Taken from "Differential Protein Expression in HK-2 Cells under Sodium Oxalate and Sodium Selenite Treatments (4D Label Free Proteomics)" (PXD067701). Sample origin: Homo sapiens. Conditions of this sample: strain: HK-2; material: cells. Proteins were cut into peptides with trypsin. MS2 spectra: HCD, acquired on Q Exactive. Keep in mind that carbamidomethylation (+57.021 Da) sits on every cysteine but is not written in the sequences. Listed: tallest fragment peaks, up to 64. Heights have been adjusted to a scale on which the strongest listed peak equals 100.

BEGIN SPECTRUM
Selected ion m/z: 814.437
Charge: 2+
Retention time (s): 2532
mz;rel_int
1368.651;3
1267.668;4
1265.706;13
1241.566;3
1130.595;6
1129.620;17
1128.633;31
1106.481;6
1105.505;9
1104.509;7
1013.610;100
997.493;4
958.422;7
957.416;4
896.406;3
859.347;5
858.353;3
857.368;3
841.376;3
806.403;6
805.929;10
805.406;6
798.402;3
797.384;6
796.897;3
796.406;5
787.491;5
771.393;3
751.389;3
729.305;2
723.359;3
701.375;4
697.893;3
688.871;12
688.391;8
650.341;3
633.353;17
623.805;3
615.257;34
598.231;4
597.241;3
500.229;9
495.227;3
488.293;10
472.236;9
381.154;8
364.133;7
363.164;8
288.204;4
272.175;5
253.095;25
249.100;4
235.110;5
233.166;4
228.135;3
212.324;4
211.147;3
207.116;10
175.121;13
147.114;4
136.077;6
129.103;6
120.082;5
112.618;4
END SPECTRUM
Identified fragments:
y9+: 1013.610
b5+: 615.257
y10+: 1128.633
int HD: 253.095
y11++: 633.353
y1+: 175.121
y11+: 1265.706
y12-NH3++: 688.871
precursor-NH3++: 805.929
a2+: 207.116
a4+: 472.236
b4+: 500.229
int QHD: 381.154
b3+: 363.164
b2+: 235.110
imm. F: 120.082
b5-NH3+: 598.231
y2+: 288.204
b5-H2O+: 597.241
Best candidate: SFQHDPETSVLVLR (prob. 0.99)
Mods: none
Explained intensity: 60%
Backbone bonds with an ion: 6 of 13
Protein match: Neutral alpha-glucosidase AB (GANAB, Q14697)
Residues: 916-929
Organism: Homo sapiens